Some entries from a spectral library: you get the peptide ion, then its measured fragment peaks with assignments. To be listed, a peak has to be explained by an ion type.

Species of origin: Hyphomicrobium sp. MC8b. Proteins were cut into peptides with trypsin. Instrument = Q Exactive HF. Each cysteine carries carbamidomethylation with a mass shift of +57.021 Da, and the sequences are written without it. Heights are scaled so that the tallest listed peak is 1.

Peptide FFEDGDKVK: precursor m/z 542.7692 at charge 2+
84.081  0.08 <K-NH3 immonium>
120.081  1.00 <F immonium>
129.102  0.20 <y1-H2O>
130.086  0.03 <y1-NH3>
147.113  0.05 <y1>
244.128  0.02 <int. DK>
246.182  0.03 <y2>
249.123  0.04 <int. FE-CO>
267.149  0.30 <a2>
277.118  0.03 <int. FE>
295.143  0.04 <b2>
374.274  0.04 <y3>
400.219  0.02 <int. GDKV>
546.324  0.05 <y5>
661.352  0.06 <y6>
772.384  0.04 <y7-H2O>
773.367  0.02 <y7-NH3>
790.391  0.08 <y7>
937.461  0.04 <y8>
Estimated probability: 99%

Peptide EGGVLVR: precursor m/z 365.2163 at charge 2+
72.081  0.62 <V immonium>
84.045  0.11 <E-H2O immonium>
86.097  1.00 <L/I immonium>
102.055  0.06 <a1>
112.087  0.01 <R-NH3 immonium>
129.102  0.48 <int. GV-CO>
129.113  0.02 <R immonium>
157.097  0.04 <int. GV>
158.092  0.02 <y1-NH3>
159.076  0.04 <a2>
169.061  0.11 <b2-H2O>
175.119  0.36 <y1>
185.165  0.09 <int. VL-CO>
187.070  0.04 <b2>
213.159  0.04 <int. VL>
214.118  0.02 <int. GGV>
257.160  0.06 <y2-NH3>
274.187  0.22 <y2>
325.149  0.01 <b4-H2O>
370.244  0.01 <y3-NH3>
387.271  0.53 <y3>
486.338  0.02 <y4>
543.366  0.07 <y5>
600.381  0.02 <y6>
Estimated probability: 99%

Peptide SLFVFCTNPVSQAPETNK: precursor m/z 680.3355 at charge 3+
147.113  0.20 <y1>
173.128  1.00 <a2>
201.123  0.51 <b2>
244.128  0.04 <y2-NH3>
261.156  0.12 <y2>
284.158  0.05 <int. PVS>
311.171  0.04 <int. NPV>
348.192  0.24 <b3>
362.203  0.20 <y3>
376.127  0.04 <int. CTN>
570.287  0.06 <y5-H2O>
571.276  0.06 <y5-NH3>
588.299  0.59 <y5>
659.332  0.17 <y6>
874.423  0.31 <y8>
1070.536  0.13 <y10>
Estimated probability: 99%